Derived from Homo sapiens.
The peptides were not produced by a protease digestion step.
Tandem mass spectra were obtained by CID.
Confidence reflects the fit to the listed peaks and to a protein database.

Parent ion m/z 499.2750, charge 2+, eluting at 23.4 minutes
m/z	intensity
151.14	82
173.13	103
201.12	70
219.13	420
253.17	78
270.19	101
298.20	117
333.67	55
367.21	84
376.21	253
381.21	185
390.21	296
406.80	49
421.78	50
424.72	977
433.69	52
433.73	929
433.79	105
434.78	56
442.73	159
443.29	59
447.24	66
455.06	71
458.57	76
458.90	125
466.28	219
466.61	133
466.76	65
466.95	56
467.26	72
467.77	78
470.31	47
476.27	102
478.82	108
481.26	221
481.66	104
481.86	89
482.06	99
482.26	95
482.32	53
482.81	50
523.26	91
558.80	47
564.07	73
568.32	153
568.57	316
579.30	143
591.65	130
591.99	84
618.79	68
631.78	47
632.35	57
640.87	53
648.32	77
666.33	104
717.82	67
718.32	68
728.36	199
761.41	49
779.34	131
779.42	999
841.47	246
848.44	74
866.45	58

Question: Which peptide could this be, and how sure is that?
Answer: IRHGDSISI (secure)

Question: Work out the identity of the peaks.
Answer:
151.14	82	none
173.13	103	none
201.12	70	y(2)-H2O+
219.13	420	y(2)+
253.17	78	b(2)-NH3+
270.19	101	b(2)+
298.20	117	none
333.67	55	b(6)++
367.21	84	none
376.21	253	none
381.21	185	b(7)-H2O++
390.21	296	b(7)++
406.80	49	none
421.78	50	none
424.72	977	b(8)-H2O++
433.69	52	none
433.73	929	b(8)++
433.79	105	none
434.78	56	none
442.73	159	y(8)++
443.29	59	none
447.24	66	none
455.06	71	none
458.57	76	none
458.90	125	none
466.28	219	none
466.61	133	none
466.76	65	none
466.95	56	none
467.26	72	none
467.77	78	none
470.31	47	none
476.27	102	none
478.82	108	none
481.26	221	none
481.66	104	none
481.86	89	none
482.06	99	none
482.26	95	none
482.32	53	none
482.81	50	none
523.26	91	none
558.80	47	none
564.07	73	none
568.32	153	none
568.57	316	none
579.30	143	b(5)+
591.65	130	none
591.99	84	none
618.79	68	none
631.78	47	none
632.35	57	none
640.87	53	none
648.32	77	b(6)-H2O+
666.33	104	b(6)+
717.82	67	none
718.32	68	none
728.36	199	y(7)+
761.41	49	b(7)-H2O+
779.34	131	none
779.42	999	b(7)+
841.47	246	none
848.44	74	b(8)-H2O+
866.45	58	b(8)+

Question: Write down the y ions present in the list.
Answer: y2, y7 and y8.